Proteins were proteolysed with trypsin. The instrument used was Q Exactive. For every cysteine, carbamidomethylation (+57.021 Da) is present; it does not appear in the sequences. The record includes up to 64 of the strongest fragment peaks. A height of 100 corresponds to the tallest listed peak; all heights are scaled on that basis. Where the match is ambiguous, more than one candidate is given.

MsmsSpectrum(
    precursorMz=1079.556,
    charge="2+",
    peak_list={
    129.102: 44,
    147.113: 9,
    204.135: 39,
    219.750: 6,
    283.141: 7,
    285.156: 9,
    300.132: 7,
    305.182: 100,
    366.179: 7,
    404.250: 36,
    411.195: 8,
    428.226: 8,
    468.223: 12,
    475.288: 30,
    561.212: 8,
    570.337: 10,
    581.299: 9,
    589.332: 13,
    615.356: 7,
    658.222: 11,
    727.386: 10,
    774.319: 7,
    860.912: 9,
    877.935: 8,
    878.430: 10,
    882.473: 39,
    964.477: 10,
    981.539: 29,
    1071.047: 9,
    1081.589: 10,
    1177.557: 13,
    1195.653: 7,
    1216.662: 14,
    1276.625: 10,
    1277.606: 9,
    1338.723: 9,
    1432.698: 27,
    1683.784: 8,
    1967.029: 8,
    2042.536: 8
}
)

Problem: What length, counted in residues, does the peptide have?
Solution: 22 amino acid residues.

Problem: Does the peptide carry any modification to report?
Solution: Modifications to report: none.

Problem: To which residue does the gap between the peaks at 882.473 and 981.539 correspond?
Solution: A residue mass of 99.068, that of valine (V), matches the observed gap of 99.066.

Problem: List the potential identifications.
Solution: {"KGNQGIQGVVVNSGCANAVTGK": "confident, 99%"}

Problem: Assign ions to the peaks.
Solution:
y1-H2O 129.102
y1 147.113
y2 204.135
b3-NH3 283.141
int. QGV 285.156
int. GNQ 300.132
y3 305.182
y4 404.250
b4-NH3 411.195
b4 428.226
b5-NH3 468.223
y5 475.288
b6-NH3 581.299
y6 589.332
b18^2 877.935
b18^2 isotope 878.430
b9 882.473
b10 981.539
precursor-NH3^2 1071.047
y12 1177.557
y13 1276.625
b14 1338.723

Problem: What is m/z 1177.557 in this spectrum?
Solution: The peak at m/z 1177.557 is assigned to y12, which represents the last 12 residues (VNSGCANAVTGK), charge 1+.

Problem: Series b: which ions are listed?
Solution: b4, b9, b10, b14 and b18.